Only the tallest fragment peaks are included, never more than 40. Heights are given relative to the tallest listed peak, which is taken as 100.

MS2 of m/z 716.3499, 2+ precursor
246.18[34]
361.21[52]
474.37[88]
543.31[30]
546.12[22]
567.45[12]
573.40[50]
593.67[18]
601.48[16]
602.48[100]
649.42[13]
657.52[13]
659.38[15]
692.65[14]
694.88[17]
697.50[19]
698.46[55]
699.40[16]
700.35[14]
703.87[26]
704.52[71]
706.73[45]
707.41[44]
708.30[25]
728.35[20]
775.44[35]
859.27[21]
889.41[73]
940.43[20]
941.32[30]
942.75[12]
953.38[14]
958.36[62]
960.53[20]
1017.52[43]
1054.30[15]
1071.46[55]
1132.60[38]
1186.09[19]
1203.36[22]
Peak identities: 246.18 (y2); 361.21 (y3); 474.37 (y4); 573.40 (y5); 704.52 (y6); 775.44 (y7); 889.41 (y8); 960.53 (y9); 1017.52 (y10); 1132.60 (y11); 602.48 (y12^2); 543.31 (b6); 728.35 (b8); 859.27 (b9); 958.36 (b10); 1071.46 (b11); 940.43 (b10-H2O); 707.41 (prec-H2O^2)
Peptide call: DIAN(deam)GANAMVIDAR
Assignment confidence: 99%
PTMs: deamidation on N4; Chemical formula: C58H98N18O22S; Matched intensity: 65%; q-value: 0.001; Precursor neutral mass: 1430.685 Da; Residues whose order the peaks leave open: D1-I2, A13-R14

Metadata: Species in the dataset: Bathymodiolus thermophilus and Bathymodiolus azoricus. The digest was prepared with trypsin. MS2 resolution: low (0.5 m/z tolerance).